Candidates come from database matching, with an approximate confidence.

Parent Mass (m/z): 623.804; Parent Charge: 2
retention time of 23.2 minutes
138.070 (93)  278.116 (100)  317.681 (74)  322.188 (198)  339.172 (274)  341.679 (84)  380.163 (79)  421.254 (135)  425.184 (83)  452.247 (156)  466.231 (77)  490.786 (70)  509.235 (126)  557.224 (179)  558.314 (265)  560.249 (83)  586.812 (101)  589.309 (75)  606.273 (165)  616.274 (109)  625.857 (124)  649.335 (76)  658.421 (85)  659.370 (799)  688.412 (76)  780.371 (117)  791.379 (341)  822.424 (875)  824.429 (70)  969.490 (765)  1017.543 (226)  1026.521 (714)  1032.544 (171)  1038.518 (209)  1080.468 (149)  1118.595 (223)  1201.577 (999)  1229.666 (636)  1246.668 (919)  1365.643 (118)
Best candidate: (cam)-YGFYTHVFR - 0.85; alternatively something else - 0.15
PTMs: carbamidomethylation on the N-terminus
Chemical formula: C61H79N15O14
Share of listed intensity explained: 38%
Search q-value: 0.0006
Fragment assignments:
138.070 (93) [?]  278.116 (100) [b2+]  317.681 (74) [?]  322.188 (198) [y2+]  339.172 (274) [?]  341.679 (84) [?]  380.163 (79) [?]  421.254 (135) [y3+]  425.184 (83) [b3+]  452.247 (156) [?]  466.231 (77) [?]  490.786 (70) [?]  509.235 (126) [?]  557.224 (179) [?]  558.314 (265) [y4+]  560.249 (83) [?]  586.812 (101) [?]  589.309 (75) [?]  606.273 (165) [?]  616.274 (109) [?]  625.857 (124) [?]  649.335 (76) [?]  658.421 (85) [?]  659.370 (799) [y5+]  688.412 (76) [?]  780.371 (117) [?]  791.379 (341) [?]  822.424 (875) [y6+]  824.429 (70) [?]  969.490 (765) [y7+]  1017.543 (226) [?]  1026.521 (714) [y8+]  1032.544 (171) [?]  1038.518 (209) [?]  1080.468 (149) [?]  1118.595 (223) [?]  1201.577 (999) [?]  1229.666 (636) [?]  1246.668 (919) [?]  1365.643 (118) [?]

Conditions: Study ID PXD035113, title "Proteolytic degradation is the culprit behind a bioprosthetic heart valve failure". The sample originates from Homo sapiens. Leaflet tissue homogenised in T-PER with protease inhibitors, acetone precipitation, urea, DTT/iodoacetamide, trypsin digestion, C18 ZipTip desalting; nanoUHPLC C18 (Bruker Fifteen column), timsTOF Pro DDA-PASEF, positive mode. Proteolytic enzyme: trypsin.